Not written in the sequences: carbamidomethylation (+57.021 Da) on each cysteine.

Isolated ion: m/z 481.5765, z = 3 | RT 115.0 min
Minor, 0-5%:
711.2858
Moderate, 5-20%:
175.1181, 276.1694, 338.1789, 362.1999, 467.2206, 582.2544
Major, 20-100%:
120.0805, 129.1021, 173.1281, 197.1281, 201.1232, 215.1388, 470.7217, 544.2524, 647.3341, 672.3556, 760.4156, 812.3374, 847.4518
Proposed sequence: ELLFKTEDEYR 0.99
Chemical formula: C65H99N15O22; Theoretical neutral mass: 1441.7089 Da; Precursor error: -0.9 ppm; Explained intensity: 39%; Bonds covered: 8 of 10; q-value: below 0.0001; Species: Pseudomonas putida; Observed mass: 1441.708 Da; Order not shown by the fragments: E1-L3
Peaks accounted for:
175.1181 y1+
338.1789 y2+
467.2206 y3+
582.2544 y4+
711.2858 y5+
812.3374 y6+
470.7217 y7++
544.2524 y8++
215.1388 a2+
120.0805 imm. F

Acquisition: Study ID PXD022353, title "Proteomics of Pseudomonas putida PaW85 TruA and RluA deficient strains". Organism(s): Pseudomonas putida KT2440. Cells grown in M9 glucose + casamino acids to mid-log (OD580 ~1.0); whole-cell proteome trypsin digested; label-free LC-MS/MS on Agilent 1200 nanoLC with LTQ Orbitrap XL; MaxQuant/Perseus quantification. The sample: strain: PaW85 (KT2440 isogenic); material: whole cells; genotype: rluA deletion; medium: M9 glucose + casamino acids; time: mid-log phase. Proteolysis was carried out with trypsin. Mass spectrometer: LTQ Orbitrap XL.